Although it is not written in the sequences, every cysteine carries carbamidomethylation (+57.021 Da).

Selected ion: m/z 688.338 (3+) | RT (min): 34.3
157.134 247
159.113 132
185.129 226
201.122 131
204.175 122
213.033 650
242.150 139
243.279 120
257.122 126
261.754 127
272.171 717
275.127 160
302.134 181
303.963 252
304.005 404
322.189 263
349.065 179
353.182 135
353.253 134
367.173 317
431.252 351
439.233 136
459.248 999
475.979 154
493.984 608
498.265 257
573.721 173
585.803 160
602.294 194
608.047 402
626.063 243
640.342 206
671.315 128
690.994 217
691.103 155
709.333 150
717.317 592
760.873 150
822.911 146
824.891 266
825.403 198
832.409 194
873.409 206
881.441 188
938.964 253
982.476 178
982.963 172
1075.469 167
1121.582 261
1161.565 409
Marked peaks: 1161.565 (y11+), 824.891 (y15++), 881.441 (y16++ +I), 938.964 (y17++ +D), 982.476 (y18++ +S), 302.134 (b3+ +VSD), 459.248 (y4-NH3+), 159.113 (a2+)
Peptide call: VSDIETEKPAEETGTISEK - 0.90
Molecular formula: C86H143N21O37
Matched intensity: 21%
From protein: A kinase (PRKA) anchor protein 12b (akap12b, A0A0R4IC31)
Neutral mass: 2061.992 Da

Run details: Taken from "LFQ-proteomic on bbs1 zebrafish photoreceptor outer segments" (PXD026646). The material is from Danio rerio. Conditions of this sample: material: photoreceptor outer segments (retina); genotype: bbs1 knockout; time: adult, 5 months; extract: sucrose gradient enriched outer segments. The digestion used trypsin. For these measurements the instrument was Q Exactive HF and fragmentation was done by HCD.